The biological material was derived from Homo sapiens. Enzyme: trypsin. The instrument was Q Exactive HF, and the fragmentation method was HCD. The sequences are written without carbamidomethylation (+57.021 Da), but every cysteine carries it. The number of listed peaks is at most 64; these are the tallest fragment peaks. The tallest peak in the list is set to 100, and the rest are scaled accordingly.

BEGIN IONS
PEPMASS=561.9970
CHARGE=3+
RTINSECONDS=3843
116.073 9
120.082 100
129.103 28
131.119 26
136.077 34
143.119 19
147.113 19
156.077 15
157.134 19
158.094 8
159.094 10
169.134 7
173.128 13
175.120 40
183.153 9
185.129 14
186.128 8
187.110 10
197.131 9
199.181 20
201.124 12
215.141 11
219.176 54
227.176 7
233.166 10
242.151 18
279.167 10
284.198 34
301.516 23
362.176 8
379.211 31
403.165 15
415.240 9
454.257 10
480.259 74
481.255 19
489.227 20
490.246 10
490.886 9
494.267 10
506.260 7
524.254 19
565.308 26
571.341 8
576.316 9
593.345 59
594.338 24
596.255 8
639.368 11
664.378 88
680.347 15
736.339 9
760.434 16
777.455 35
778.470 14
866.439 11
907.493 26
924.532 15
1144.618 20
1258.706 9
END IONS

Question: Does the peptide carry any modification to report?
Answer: None.

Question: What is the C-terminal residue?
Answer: Arginine, i.e. R.

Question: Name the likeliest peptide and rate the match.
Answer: LQGKLGYFLALTGFR
How sure: 99%

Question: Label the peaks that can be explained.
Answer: 120.082 imm. F, 136.077 imm. Y, 157.134 int(LA-CO), 158.094 y1-NH3, 175.120 y1, 185.129 int(LA), 215.141 int(LT), 242.151 b2, 362.176 y3-NH3, 379.211 y3, 454.257 b8^2, 480.259 y4, 576.316 y5-NH3, 593.345 y5, 594.338 b11-NH3^2, 664.378 y6, 760.434 b7, 777.455 y7, 907.493 b8, 924.532 y8, 1144.618 y10

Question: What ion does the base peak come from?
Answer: m/z 120.082, ion imm. F, the immonium ion of phenylalanine.

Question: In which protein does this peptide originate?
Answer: 3-hydroxyisobutyryl-CoA hydrolase, mitochondrial (HIBCH, Q6NVY1), residues 187 to 201.